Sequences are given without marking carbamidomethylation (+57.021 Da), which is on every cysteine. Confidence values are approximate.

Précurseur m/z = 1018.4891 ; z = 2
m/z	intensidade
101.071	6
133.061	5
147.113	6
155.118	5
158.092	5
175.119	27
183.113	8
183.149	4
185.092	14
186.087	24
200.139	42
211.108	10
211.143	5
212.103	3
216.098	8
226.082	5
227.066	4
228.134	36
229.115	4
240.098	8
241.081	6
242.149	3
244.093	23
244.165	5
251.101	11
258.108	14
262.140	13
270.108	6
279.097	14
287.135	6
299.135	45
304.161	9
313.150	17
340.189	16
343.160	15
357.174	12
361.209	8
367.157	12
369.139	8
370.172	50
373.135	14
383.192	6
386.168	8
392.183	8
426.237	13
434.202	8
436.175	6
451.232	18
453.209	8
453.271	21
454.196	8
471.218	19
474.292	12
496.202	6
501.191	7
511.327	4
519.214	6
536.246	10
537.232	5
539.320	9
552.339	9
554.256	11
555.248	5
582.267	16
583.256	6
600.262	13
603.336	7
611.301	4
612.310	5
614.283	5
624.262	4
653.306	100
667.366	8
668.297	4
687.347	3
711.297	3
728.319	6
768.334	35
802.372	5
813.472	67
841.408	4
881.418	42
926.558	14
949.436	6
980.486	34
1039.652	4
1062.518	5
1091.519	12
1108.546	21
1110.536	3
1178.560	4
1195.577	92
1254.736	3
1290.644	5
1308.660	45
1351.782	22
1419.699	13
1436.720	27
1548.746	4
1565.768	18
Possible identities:
1. NLDQEQLSQVLDAMFER (confidence 99%)
Mods: none; Mass error: -2.2 ppm; Measured neutral mass: 2034.964 Da; Order not shown by the fragments: N1-L2
Fragment matches:
* 101.07 = imm Q
* 158.09 = y1-NH3
* 175.12 = y1
* 200.14 = a2
* 211.11 = b2-NH3
* 216.10 = internal SQ
* 228.13 = b2
* 240.10 = internal QE-H2O
* 242.15 = internal QL
* 244.09 = internal DQ
* 258.11 = internal QE
* 287.14 = y2-NH3
* 304.16 = y2
* 343.16 = b3
* 357.17 = internal LDQ
* 373.14 = internal DQE
* 386.17 = internal QEQ
* 434.20 = y3-NH3
* 451.23 = y3
* 453.21 = b4-H2O
* 454.20 = b4-NH3
* 471.22 = b4
* 501.19 = internal DQEQ
* 582.27 = y4
* 600.26 = b5
* 653.31 = y5
* 711.30 = b6-NH3
* 728.32 = b6
* 768.33 = y6
* 841.41 = b7
* 881.42 = y7
* 980.49 = y8
* 1091.52 = y9-NH3
* 1108.55 = y9
* 1178.56 = y10-NH3
* 1195.58 = y10
* 1290.64 = y11-H2O
* 1308.66 = y11
* 1419.70 = y12-NH3
* 1436.72 = y12
* 1548.75 = y13-NH3
* 1565.77 = y13

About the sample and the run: Conditions of this sample: material: cells. Cleaved with trypsin. Data were collected on Orbitrap Fusion Lumos.